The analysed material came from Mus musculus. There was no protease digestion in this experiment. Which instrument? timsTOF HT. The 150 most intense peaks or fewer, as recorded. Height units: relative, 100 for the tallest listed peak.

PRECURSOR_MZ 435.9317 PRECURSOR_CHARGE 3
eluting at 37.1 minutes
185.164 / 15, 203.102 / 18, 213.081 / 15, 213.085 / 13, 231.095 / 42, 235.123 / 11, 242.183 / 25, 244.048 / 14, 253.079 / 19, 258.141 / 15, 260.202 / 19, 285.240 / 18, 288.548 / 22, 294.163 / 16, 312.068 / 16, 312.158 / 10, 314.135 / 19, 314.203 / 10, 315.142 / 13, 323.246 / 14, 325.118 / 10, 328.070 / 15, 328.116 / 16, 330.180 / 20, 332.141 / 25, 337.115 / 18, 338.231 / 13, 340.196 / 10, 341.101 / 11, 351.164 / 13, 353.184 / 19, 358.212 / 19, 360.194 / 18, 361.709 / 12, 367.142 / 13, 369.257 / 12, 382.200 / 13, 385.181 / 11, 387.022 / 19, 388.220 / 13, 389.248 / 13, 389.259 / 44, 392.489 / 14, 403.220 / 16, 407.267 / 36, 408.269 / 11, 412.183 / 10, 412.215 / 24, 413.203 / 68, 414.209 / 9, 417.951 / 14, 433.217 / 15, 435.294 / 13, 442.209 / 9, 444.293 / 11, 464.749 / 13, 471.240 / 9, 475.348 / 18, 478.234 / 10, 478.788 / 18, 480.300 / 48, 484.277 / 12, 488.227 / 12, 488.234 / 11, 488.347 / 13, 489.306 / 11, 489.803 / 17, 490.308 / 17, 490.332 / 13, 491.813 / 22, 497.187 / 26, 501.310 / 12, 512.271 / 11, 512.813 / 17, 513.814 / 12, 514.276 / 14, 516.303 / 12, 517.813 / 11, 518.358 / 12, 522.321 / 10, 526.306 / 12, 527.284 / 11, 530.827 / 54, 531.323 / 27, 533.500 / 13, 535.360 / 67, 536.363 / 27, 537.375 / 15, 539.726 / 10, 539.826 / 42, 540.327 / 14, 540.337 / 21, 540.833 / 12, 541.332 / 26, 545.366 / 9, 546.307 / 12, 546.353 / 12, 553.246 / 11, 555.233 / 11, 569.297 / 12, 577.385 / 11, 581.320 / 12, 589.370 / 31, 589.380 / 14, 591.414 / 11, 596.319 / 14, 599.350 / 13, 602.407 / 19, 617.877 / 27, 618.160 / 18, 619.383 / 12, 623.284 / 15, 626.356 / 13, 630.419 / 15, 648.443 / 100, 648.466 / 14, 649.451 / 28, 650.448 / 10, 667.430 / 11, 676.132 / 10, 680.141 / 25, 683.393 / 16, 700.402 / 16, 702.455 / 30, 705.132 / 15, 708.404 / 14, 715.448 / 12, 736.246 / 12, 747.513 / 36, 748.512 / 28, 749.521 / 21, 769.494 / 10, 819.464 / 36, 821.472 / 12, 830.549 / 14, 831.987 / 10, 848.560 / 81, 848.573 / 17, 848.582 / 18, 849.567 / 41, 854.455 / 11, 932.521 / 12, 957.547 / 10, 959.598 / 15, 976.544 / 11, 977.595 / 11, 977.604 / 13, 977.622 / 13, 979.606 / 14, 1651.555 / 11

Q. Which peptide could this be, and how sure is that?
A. AGVTETVLKFLK
Confidence in the match: 0.99
Also possible: nothing close

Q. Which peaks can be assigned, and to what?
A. {"648.443": "y(5)", "848.560": "y(7)", "535.360": "y(4)", "530.827": "y(9)-H2O^2", "480.300": "y(8)-H2O^2", "539.826": "y(9)^2", "849.567": "y(7) iso1", "407.267": "y(3)", "747.513": "y(6)", "589.370": "y(10)^2", "649.451": "y(5) iso1", "748.512": "y(6) iso1", "617.877": "y(11)^2", "536.363": "y(4) iso1", "531.323": "y(9)-H2O^2 iso1", "749.521": "y(6) iso2", "260.202": "y(2)", "959.598": "y(8)-H2O", "540.327": "y(9)^2 iso1", "830.549": "y(7)-H2O", "977.604": "y(8)", "540.833": "y(9)^2 iso2", "408.269": "y(3) iso1", "489.306": "y(8)^2", "650.448": "y(5) iso2"}

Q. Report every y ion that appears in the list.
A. y2, y3, y4, y5, y6, y7, y8, y9, y10 and y11.

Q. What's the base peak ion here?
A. That's y(5) at m/z 648.443, in other words the last 5 residues (LKFLK), charge 1+.